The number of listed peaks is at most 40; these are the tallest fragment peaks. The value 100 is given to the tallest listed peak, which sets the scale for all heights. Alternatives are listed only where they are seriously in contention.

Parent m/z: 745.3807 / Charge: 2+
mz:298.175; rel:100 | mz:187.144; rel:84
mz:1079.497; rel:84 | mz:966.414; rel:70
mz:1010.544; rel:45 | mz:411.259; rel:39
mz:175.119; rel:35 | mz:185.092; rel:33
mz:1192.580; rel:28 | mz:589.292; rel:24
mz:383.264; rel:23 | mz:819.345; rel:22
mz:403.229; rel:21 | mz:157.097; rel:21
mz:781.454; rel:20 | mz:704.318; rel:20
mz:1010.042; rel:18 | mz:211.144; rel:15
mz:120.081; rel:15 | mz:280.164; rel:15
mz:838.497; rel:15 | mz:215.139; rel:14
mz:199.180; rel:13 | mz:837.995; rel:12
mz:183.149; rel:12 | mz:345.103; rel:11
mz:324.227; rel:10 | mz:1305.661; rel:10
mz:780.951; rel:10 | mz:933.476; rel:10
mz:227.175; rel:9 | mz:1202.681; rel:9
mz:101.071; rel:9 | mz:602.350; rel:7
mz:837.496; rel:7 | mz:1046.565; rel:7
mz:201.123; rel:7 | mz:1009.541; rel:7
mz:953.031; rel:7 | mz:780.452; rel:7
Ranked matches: {"SPLIVFEDADLDR": "99%"}
Mods: none; Chemical formula: C66H104N16O23; Theoretical neutral mass: 1488.7460 Da; Mass error: +0.6 ppm; Bonds covered: 7 of 12; Observed mass: 1488.747 Da; Order not fixed by the main ion series: S1-P2, V5-E7, A9-D10, L11-D12
Peak annotations: y1 +R (175.119); y3 +LD (403.229); y5 +AD (589.292); y6 +D (704.318); y9 +VFE (1079.497); y10 +I (1192.580); y11 +L (1305.661); b2 +SP (185.092); b3 +L (298.175); b4 +I (411.259); b3-H2O (280.164); a2 (157.097); a4 (383.264); internal-PL-CO (183.149); internal-LI-CO (199.180); internal-PL (211.144); internal-LI (227.175); internal-PLI (324.227); F immonium (120.081)

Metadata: Proteolysis was carried out with trypsin. The instrument was Q Exactive HF.